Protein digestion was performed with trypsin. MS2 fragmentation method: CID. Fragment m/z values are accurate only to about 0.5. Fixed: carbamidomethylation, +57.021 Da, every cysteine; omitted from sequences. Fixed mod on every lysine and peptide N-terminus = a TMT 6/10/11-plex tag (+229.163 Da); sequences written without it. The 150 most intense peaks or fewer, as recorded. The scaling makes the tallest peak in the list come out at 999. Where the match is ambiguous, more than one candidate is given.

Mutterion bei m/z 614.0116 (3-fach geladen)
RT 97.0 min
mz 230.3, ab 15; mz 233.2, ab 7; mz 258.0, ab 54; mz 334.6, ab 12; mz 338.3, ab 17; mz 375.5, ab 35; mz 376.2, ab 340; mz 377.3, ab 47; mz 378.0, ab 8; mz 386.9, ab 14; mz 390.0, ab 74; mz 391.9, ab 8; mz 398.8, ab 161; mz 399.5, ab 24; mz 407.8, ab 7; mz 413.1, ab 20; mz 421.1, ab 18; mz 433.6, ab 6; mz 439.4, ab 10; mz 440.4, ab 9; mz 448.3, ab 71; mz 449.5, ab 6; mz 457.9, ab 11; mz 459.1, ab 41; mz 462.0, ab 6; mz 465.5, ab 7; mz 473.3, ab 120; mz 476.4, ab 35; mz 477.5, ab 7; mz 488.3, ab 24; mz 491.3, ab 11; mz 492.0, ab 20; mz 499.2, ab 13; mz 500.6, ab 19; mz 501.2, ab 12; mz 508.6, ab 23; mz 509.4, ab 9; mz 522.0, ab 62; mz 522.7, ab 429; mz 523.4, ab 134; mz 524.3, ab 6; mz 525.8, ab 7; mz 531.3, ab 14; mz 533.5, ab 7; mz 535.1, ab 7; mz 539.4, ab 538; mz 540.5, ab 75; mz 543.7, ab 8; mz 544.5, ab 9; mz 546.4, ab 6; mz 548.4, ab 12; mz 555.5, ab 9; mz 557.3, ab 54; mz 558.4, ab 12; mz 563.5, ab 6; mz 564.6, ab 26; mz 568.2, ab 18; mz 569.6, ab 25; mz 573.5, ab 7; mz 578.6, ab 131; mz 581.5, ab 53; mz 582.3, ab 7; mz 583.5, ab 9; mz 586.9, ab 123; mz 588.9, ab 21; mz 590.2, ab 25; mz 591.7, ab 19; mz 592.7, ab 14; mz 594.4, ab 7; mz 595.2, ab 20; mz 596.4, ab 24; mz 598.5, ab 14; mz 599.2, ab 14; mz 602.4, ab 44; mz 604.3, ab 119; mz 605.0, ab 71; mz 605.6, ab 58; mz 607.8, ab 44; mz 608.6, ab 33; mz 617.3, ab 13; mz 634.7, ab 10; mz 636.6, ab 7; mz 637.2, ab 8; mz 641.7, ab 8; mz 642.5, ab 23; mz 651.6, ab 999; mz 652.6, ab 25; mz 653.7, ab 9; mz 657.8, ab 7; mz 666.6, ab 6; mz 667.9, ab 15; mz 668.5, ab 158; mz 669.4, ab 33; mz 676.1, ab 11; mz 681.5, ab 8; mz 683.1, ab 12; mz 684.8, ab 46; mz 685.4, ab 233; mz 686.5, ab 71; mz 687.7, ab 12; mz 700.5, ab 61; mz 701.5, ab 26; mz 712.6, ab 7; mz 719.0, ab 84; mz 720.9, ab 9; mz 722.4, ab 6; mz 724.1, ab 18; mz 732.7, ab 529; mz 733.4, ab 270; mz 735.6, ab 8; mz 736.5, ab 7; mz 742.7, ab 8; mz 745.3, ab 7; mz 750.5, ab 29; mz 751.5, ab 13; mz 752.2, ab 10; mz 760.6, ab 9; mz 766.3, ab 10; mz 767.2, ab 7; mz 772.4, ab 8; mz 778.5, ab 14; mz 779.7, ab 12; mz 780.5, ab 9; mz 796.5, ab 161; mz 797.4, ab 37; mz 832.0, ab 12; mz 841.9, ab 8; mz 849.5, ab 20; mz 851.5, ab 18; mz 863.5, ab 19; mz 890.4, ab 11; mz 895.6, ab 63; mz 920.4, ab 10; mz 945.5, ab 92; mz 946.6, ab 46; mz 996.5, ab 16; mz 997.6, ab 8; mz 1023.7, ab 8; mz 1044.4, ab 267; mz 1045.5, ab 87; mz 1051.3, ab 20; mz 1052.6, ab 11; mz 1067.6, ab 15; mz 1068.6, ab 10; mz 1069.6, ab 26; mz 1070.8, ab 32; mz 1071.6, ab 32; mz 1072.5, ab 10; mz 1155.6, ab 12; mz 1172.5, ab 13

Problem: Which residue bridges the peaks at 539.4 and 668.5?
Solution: The spacing of 129.1 matches glutamate (E), whose residue mass is 129.0.

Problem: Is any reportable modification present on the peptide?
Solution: No, there is none to report.

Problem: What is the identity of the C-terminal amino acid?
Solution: Lysine, written K.

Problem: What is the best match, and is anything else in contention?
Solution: EVVQPYVQEYK - 99%

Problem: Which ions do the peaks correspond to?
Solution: 376.2: y1+; 377.3: y1+ iso1; 398.8: y4++; 448.3: y5++; 473.3: b6++; 522.7: b7++; 539.4: y2+; 540.5: y2+ iso1; 557.3: b3+; 558.4: b3+ iso1; 578.6: y7++; 586.9: b8++; 651.6: b9++; 668.5: y3+; 669.4: y3+ iso1; 685.4: b4+; 686.5: b4+ iso1; 732.7: b10++; 796.5: y4+; 797.4: y4+ iso1; 895.6: y5+; 945.5: b6+; 946.6: b6+ iso1; 1044.4: b7+; 1045.5: b7+ iso1

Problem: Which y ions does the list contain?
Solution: y1, y2, y3, y4, y5 and y7.

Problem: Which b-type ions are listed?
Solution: b3, b4, b6, b7, b8, b9 and b10.

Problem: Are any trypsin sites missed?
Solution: Missed sites: 0.

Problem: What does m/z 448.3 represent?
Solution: The peak at m/z 448.3 is the ion y5++, which here means the last 5 residues (VQEYK), charge 2+.